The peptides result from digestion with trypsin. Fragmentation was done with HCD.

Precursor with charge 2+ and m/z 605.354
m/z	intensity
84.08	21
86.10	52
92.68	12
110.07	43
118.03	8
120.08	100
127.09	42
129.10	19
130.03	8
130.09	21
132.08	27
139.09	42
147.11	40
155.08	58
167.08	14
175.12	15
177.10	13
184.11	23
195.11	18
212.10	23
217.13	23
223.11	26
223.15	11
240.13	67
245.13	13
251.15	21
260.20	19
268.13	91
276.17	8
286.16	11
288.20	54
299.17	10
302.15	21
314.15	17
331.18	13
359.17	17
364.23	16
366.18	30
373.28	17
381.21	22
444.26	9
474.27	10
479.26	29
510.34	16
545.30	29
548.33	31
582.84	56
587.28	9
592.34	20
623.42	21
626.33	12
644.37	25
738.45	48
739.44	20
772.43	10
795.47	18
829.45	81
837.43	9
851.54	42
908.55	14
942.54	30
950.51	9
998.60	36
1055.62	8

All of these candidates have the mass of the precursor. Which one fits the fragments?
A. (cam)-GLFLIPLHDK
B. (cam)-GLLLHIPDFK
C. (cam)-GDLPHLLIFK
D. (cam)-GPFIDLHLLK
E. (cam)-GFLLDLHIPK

The answer is D. In terms of matched b and y ions, the counts are 2 for A, 2 for B, 2 for C, 14 for D and 2 for E.

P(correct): 85%
Peak identities: {"y1 +K": 147.11, "y2 +L": 260.20, "y3 +L": 373.28, "y4 +H": 510.34, "y5 +L": 623.42, "y6 +D": 738.45, "y7 +I": 851.54, "y8 +F": 998.60, "y9++ +P": 548.33, "b2 +(cam)-GP": 212.10, "b3 +F": 359.17, "b5 +ID": 587.28, "b7 +LH": 837.43, "b8 +L": 950.51, "y1-H2O": 129.10, "y1-NH3": 130.09, "a2": 184.11, "a3": 331.18, "internal LHL": 364.23, "internal DLH": 366.18, "internal IDLH": 479.26, "K-NH3 immonium": 84.08, "L/I immonium": 86.10, "H immonium": 110.07, "F immonium": 120.08}